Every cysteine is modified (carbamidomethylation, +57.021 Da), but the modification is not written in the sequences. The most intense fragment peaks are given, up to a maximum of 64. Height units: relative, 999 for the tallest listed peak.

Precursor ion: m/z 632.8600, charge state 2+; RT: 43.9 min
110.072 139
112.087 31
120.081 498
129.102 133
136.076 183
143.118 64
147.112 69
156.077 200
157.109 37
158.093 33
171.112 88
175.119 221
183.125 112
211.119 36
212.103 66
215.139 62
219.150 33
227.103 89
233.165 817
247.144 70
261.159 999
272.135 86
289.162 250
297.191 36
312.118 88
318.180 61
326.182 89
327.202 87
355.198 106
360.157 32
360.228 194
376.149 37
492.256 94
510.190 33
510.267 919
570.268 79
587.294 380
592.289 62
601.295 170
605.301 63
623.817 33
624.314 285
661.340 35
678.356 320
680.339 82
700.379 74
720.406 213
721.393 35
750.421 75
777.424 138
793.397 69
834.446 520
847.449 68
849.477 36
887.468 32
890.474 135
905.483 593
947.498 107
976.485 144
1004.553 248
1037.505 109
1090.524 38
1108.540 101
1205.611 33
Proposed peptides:
  LFVAGGPLPSGLH (almost certain)
Modifications: none
Molecular formula: C60H93N15O15
Bond coverage: 8 of 12
Order taken from the database: L1-F2, P7-L8, P9-S10, G11-L12
Matched peaks: b2 261.159, y5 510.267, a2 233.165, y10 905.483, y9 834.446, imm F 120.081, y11 1004.553, y7 720.406, y1 156.077, b3 360.228, imm H 110.072, y8 777.424, int(LPSG) 355.198, y5-H2O 492.256, y3 326.182, int(VA) 171.112, int(FV) 247.144, int(GGP) 212.103, int(VA-CO) 143.118, int(FVA) 318.180, int(FV-CO) 219.150, y10-H2O 887.468

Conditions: The sample was taken from Homo sapiens. These are HCD spectra.